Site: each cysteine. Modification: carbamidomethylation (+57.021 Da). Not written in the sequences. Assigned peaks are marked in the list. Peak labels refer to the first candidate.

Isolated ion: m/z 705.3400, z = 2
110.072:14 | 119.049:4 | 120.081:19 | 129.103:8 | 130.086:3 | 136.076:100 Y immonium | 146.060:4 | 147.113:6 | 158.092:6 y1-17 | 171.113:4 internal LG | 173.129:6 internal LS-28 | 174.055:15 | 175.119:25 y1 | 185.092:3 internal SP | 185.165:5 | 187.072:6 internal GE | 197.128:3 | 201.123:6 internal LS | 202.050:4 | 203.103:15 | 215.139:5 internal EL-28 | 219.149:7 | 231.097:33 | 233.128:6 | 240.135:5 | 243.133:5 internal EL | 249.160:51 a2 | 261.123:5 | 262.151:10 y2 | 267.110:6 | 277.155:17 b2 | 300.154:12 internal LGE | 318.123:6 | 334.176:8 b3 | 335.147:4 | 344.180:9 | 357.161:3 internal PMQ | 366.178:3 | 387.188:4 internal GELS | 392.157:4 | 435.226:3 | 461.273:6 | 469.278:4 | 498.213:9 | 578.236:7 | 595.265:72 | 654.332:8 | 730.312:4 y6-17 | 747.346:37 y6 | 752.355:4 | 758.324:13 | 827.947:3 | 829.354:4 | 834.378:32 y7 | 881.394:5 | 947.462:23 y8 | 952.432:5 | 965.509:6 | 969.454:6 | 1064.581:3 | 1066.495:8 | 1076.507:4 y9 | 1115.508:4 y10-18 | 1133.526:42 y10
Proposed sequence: YLGELSPMQESR
Confidence in the match: 99%
Also possible: none found
Chemical formula: C60H96N16O21S
Theoretical neutral mass: 1408.6657 Da
Intensity explained: 54%

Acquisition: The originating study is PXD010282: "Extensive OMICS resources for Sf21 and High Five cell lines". Organisms in this study: Spodoptera frugiperda and Trichoplusia ni. Sample conditions: strain: Sf21; material: cells; extract: tryptic peptides, high pH reversed-phase prefractionated; method: MaxQuant Andromeda peak list, HCD FTMS. Proteins were proteolysed with trypsin. Peaks come from MaxQuant's processed lists, in which most multiply charged fragments are given as 1+.